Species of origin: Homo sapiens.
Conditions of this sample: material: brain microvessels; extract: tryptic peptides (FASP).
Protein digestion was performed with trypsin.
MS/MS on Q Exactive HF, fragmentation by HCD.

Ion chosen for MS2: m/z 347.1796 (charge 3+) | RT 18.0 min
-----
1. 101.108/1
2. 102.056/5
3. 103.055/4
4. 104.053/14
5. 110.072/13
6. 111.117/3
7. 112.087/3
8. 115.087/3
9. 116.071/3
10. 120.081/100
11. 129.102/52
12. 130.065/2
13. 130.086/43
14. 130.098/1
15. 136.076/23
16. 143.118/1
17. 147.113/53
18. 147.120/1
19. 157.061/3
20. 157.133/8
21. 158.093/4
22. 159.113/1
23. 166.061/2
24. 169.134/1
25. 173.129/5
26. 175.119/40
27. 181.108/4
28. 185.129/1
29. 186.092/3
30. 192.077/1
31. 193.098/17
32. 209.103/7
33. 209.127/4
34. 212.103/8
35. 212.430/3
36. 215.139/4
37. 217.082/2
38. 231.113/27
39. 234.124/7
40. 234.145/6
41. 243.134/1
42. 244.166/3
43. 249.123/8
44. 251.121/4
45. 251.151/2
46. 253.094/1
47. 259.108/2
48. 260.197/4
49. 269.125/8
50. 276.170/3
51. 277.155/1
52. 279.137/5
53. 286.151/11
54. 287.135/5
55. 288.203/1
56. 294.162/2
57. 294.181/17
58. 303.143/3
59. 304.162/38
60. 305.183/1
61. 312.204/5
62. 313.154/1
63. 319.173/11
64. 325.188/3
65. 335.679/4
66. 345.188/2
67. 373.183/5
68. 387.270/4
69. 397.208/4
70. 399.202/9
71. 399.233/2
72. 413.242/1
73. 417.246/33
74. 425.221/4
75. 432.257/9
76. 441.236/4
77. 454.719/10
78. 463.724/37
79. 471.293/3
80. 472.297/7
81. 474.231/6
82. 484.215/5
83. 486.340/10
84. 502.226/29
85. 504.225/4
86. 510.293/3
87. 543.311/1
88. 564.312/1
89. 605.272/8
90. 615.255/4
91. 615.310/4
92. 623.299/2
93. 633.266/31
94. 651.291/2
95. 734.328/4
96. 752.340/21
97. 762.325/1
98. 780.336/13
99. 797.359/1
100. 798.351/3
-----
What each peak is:
147.11 y1
294.18 y2
425.22 y3
399.20 y6^2+
463.72 y7^2+
243.13 b2
399.23 b3
615.31 b5
129.10 y1-18
130.09 y1-17
276.17 y2-18
277.16 y2-17
269.13 y4-17^2+
454.72 y7-18^2+
215.14 a2
373.18 int(ERS)
502.23 int(ERSE)
504.23 int(RSEM)
101.11 K immonium
102.06 E immonium
104.05 M immonium
112.09 R-17 immonium
120.08 F immonium
Candidates:
* IERSEMFK 0.99
Molecular formula: C45H74N12O14S | Monoisotopic mass: 1038.5168 Da | Intensity explained: 45% | Bonds covered: 6 of 7 | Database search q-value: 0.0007 | From protein: Collagen alpha-1(IV) chain (COL4A1, P02462) | Specificity: one end was not made by the enzyme